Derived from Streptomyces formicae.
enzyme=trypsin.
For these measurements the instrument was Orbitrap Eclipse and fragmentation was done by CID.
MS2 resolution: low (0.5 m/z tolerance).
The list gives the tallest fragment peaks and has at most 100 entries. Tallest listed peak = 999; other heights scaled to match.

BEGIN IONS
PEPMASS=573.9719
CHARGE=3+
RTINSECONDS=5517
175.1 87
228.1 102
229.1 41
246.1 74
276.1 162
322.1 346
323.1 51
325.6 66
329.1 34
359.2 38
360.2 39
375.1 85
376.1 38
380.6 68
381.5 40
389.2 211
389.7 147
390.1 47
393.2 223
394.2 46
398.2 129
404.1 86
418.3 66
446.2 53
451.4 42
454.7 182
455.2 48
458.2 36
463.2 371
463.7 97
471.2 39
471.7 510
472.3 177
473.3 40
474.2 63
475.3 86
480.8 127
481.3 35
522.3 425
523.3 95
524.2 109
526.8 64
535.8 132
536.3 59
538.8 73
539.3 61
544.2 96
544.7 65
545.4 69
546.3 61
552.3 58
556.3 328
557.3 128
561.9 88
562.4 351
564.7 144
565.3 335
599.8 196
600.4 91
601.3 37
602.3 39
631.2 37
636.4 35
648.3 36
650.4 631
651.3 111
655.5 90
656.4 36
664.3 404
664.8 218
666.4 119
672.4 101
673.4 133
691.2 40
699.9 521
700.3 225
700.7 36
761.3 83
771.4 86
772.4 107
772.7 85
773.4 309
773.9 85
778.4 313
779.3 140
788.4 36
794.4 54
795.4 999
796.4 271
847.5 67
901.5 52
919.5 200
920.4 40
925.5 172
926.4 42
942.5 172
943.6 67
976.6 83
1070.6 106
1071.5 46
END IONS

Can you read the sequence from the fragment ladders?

Given a precursor m/z of 573.9719 and a charge of 3+, the neutral mass equals 1718.894 Da.

From a start of water plus a proton (19.018), the y ions read from the C-terminal end:
y1 175.1: +156.1 = R
y2 322.1: +147.0 = F
y3 393.2: +71.1 = A
y4 522.3: +129.1 = E
y5 650.4: +128.1 = Q
y6 778.4: +128.0 = Q
y7 925.5: +147.1 = F
What remains between the final y ion and the whole peptide (MH+)? 794.4 = a gap, not read here

Reading from the N-terminal end, the b series starts at a proton (1.007):
b1 418.3: +417.3 = L/I with the terminal +304.21
b2 565.3: +147.0 = F
b3 666.4: +101.1 = T
b4 795.4: +129.0 = E
b5 942.5: +147.1 = F
b6 1070.6: +128.1 = Q

(tmtpro)-LFTEFQQEAFR, calculated mass 1718.895 Da, is the peptide that was matched. These steps cannot tell L from I.

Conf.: 99%
Explained peaks:
y1	175.1
y2	322.1
y5++	325.6
y6++	389.7
y3	393.2
y3 M+1	394.2
b1	418.3
y7++	463.2
b5++	471.7
y4	522.3
y4 M+1	523.3
b6-H2O++	526.8
b6++	535.8
b2	565.3
b7++	599.8
y5	650.4
y5 M+1	651.3
b8-H2O++	655.5
b8++	664.3
b3	666.4
b9++	699.9
b10++	773.4
y6	778.4
y6 M+1	779.3
b4	795.4
b4 M+1	796.4
y7	925.5
y7 M+1	926.4
b5	942.5
b5 M+1	943.6
b6	1070.6
b6 M+1	1071.5